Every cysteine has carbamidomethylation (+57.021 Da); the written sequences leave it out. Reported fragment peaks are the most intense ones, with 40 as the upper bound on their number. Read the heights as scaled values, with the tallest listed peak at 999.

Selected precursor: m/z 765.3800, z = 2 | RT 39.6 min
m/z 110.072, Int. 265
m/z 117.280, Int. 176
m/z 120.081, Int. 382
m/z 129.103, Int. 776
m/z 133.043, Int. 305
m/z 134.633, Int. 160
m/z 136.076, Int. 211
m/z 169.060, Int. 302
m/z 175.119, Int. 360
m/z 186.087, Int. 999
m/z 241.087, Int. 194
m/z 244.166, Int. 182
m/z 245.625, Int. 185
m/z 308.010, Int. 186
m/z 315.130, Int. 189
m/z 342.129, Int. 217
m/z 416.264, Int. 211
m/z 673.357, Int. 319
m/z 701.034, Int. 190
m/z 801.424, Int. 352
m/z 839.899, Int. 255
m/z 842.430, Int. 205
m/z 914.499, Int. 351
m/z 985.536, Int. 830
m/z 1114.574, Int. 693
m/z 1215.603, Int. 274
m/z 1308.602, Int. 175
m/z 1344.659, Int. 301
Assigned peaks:
175.12 → y1 +R
416.26 → y3 +LQ
673.36 → y5 +EQ
801.42 → y6 +Q
914.50 → y7 +L
985.54 → y8 +A
1114.57 → y9 +E
1344.66 → y11 +ET
186.09 → b2 +GQ
315.13 → b3 +E
169.06 → b2-NH3
Candidates, best first:
1. GQETEALQEQLQR - 99%
Chemical formula: C62H104N20O25; Matched intensity: 53%; Bond coverage: 9 of 12; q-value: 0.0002

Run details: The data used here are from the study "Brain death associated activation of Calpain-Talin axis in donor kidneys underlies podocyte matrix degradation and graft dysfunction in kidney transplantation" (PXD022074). Taxonomy: Homo sapiens. Conditions of this sample: run type: fraction series; material: kidney cortex biopsy, pooled; fraction: gel slice 13. The enzyme used for digestion was trypsin. Measurements were performed with Q Exactive HF as the instrument.